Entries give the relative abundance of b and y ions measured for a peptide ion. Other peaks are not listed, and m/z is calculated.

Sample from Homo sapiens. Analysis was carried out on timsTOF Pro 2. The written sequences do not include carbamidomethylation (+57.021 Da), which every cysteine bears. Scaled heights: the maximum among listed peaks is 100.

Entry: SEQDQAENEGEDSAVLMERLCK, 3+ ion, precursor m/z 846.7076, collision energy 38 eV
217.082; 49 b2
345.140; 59 b3
460.167; 23 b4
576.329; 33 y4
588.226; 45 b5
659.263; 77 b6
661.334; 36 y11^2+
705.371; 17 y5
754.366; 56 y13^2+
788.306; 39 b7
818.887; 63 y14^2+
836.412; 35 y6
875.909; 48 y15^2+
940.430; 100 y16^2+
949.496; 32 y7
975.948; 61 y17^2+
1031.391; 30 b9
1039.978; 41 y18^2+
1097.491; 67 y19^2+
1161.521; 66 y20^2+
1196.505; 45 b21^2+
1206.633; 25 y10

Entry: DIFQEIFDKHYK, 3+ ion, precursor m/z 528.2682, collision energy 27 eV
229.118; 42 b2
288.169; 7 y4^2+
310.176; 48 y2
419.216; 81 y6^2+
447.235; 46 y3
475.758; 54 y7^2+
504.245; 44 b4
540.280; 58 y8^2+
575.330; 61 y4
604.309; 100 y9^2+
677.843; 65 y10^2+
690.357; 48 y5
837.425; 55 y6
950.509; 50 y7
1079.552; 47 y8

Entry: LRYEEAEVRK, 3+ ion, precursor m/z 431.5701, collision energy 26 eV
366.206; 57 y6^2+
402.282; 100 y3
495.748; 40 b8^2+
531.325; 33 y4
562.298; 53 b4
590.309; 40 y9^2+
602.362; 22 y5
691.341; 24 b5
731.405; 34 y6
762.378; 29 b6
891.421; 23 b7

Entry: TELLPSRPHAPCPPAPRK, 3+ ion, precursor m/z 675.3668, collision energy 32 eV
231.098; 42 b2
344.182; 80 b3
457.266; 43 b4
461.750; 63 y8^2+
516.285; 61 b9^2+
641.350; 30 b6
665.409; 46 y6
680.346; 56 b12^2+
735.891; 41 y13^2+
784.417; 100 y14^2+
825.440; 14 y7
840.959; 54 y15^2+
897.501; 51 y16^2+
922.493; 30 y8
1031.563; 20 b9
1102.600; 29 b10

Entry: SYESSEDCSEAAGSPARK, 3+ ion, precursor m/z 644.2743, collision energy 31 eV
343.701; 58 y7^2+
380.145; 30 b3
467.177; 49 b4
471.304; 50 y4
487.257; 14 y10^2+
558.336; 43 y5
615.357; 26 y6
624.786; 48 y12^2+
686.394; 38 y7
689.307; 46 y13^2+
732.823; 50 y14^2+
757.432; 39 y8
776.339; 100 y15^2+
840.860; 87 y16^2+
886.474; 16 y9

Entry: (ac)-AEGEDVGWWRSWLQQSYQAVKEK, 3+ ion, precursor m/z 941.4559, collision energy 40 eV
404.250; 38 y3
429.162; 79 b4
540.788; 76 y9^2+
544.189; 7 b5
643.257; 94 b6
700.278; 63 b7
865.478; 59 y7
969.005; 100 y15^2+
1062.045; 37 y16^2+
1080.568; 25 y9
1090.555; 38 y17^2+
1290.635; 55 y21^2+

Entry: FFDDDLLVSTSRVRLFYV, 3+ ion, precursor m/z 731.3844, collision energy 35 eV
295.144; 75 b2
640.225; 68 b5
720.422; 64 y12^2+
891.991; 47 y15^2+
949.505; 58 y16^2+
952.573; 73 y7
1023.039; 100 y17^2+
1052.494; 20 b9
1326.753; 57 y11

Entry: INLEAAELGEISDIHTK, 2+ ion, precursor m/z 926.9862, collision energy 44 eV
228.134; 69 b2
341.218; 67 b3
385.219; 88 y3
470.261; 100 b4
498.303; 78 y4
541.298; 70 b5
612.335; 82 b6
613.330; 20 y5
700.362; 62 y6
741.378; 86 b7
813.446; 55 y7
854.462; 70 b8
942.489; 45 y8
999.511; 55 y9
1040.526; 54 b10
1112.595; 82 y10
1153.610; 26 b11
1241.637; 58 y11
1312.674; 94 y12
1383.711; 39 y13
1625.838; 74 y15

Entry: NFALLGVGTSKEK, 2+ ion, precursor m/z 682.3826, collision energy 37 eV
262.119; 36 b2
276.155; 20 y2
333.156; 26 b3
404.250; 14 y3
446.240; 42 b4
491.282; 17 y4
559.324; 2 b5
592.330; 22 y5
616.345; 17 b6
649.352; 41 y6
715.414; 5 b7
748.420; 26 y7
772.435; 10 b8
805.441; 100 y8
873.483; 15 b9
918.525; 60 y9
1031.609; 41 y10
1088.610; 10 b11
1102.647; 18 y11
1217.652; 4 b12

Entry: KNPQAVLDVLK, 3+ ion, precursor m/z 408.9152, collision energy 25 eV
260.197; 42 y2
359.265; 8 y3
468.257; 28 b4
474.292; 31 y4
491.800; 26 y9^2+
539.294; 27 b5
587.376; 100 y5
638.362; 30 b6
686.445; 23 y6
751.446; 13 b7
757.482; 20 y7
866.473; 20 b8